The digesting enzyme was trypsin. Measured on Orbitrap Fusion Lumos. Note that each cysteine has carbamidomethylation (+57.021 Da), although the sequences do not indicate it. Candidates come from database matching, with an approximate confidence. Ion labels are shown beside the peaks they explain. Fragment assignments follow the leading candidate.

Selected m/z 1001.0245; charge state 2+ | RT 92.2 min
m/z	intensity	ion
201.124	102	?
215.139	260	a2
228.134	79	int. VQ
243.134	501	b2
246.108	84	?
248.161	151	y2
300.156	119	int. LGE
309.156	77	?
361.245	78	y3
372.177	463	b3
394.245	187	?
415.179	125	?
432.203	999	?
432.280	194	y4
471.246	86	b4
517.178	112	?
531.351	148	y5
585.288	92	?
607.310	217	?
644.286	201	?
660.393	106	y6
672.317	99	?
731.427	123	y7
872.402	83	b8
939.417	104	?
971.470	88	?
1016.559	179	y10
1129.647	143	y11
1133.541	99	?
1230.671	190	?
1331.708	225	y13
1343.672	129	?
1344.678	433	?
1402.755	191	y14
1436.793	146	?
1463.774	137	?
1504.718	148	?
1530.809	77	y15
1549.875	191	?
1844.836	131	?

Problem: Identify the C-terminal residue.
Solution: K = lysine.

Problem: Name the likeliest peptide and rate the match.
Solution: {"LEEVQASDLGEVAEVAITK": 0.99}
Further peaks fit a co-eluting peptide: GPPDECPITQFIPDPCR (2+, m/z 999.96): 432.203 -> y3, 644.286 -> y5, 1133.541 -> y9, 1343.672 -> y11, 1844.836 -> y15